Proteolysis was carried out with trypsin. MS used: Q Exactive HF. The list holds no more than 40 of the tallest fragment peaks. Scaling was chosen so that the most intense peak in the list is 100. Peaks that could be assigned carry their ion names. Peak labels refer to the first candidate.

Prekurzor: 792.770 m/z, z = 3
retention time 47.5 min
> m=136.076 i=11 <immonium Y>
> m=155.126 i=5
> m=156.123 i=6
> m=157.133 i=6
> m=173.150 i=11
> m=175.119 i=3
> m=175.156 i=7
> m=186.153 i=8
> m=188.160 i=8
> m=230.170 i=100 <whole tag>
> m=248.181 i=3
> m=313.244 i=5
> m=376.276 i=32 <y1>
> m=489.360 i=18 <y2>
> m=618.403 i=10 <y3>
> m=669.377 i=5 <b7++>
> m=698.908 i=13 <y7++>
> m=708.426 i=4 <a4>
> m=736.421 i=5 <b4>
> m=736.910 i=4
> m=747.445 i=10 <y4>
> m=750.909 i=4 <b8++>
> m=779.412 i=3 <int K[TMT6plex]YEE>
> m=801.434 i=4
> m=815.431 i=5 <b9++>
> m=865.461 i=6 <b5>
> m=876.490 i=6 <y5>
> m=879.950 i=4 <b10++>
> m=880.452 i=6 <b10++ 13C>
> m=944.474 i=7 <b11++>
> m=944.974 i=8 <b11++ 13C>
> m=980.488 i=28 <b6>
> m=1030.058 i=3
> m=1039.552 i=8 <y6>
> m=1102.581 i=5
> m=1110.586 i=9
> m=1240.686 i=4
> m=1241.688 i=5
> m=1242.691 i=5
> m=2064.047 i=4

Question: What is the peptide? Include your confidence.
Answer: YSQK[TMT6plex]EDK[TMT6plex]YEEEIK[TMT6plex] (0.99)